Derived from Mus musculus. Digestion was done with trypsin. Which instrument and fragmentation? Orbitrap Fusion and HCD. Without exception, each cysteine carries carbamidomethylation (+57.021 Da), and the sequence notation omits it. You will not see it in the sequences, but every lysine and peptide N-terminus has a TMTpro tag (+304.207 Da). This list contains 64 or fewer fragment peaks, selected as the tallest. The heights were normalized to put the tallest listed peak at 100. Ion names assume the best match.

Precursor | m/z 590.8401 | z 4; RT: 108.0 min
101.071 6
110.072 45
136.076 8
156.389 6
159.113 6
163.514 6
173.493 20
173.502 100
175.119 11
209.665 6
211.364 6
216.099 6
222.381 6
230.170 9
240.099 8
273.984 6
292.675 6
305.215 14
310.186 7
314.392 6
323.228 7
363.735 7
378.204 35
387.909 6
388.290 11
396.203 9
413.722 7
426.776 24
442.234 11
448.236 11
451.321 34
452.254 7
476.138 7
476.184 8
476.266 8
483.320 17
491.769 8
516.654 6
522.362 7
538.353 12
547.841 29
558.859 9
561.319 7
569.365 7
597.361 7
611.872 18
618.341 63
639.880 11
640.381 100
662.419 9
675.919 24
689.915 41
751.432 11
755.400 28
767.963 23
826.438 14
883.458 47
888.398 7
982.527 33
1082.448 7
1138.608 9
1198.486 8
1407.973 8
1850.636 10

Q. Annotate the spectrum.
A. 640.381 is b_6^2; 618.341 is y_5; 883.458 is y_8; 110.072 is Imm-H; 689.915 is b_7^2; 378.204 is y_6^2; 982.527 is y_9; 547.841 is b_4^2; 755.400 is y_6; 426.776 is b_2^2; 767.963 is b_9^2; 611.872 is b_5^2; 483.320 is b_3^2; 826.438 is y_7; 305.215 is cleaved tag; 175.119 is y_1; 442.234 is y_8^2; 448.236 is y_3; 491.769 is y_9^2; 413.722 is y_7^2; 561.319 is y_4; 101.071 is Imm-Q

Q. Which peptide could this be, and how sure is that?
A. KDLEQGVVGAHGLLCR
Estimated probability: 99%

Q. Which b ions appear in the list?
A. b2, b3, b4, b5, b6, b7 and b9.